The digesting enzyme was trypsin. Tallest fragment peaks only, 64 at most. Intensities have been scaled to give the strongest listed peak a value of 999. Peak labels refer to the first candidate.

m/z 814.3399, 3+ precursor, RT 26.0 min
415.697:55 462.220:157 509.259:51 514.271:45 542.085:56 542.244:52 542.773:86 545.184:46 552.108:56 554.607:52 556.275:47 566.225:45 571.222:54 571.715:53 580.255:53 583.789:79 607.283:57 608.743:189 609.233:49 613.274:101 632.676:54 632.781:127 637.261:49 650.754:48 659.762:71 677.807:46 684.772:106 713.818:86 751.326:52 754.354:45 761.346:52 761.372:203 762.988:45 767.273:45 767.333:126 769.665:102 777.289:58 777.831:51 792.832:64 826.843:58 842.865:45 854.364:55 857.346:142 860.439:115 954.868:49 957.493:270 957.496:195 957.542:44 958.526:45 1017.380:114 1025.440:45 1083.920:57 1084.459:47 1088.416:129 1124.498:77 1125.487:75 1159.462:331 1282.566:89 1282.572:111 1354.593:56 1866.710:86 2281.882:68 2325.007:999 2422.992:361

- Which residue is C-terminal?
  It is lysine (K).

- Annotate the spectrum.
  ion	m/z
y4	462.220
y7 +GEI	761.372
y8 +V	860.439
y9 +P	957.493
y10 +S[+79.9663]	1124.498
y11^2+ +T	613.274
y12 +G	1282.566
y15^2+ +C[+57.0215]AA	792.832
b7	857.346
b8 +C[+57.0215]	1017.380
b9 +A	1088.416
b10 +A	1159.462
b11^2+ +G	608.743
b17	1866.710
y12-18^2+	632.781
b10-18^2+	571.222
b10-17^2+	571.715
b12-17^2+	650.754

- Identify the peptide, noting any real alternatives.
  1. EM[+15.9949]EHNTVC[+57.0215]AAGTS[+79.9663]PVGEIGEEK | 95%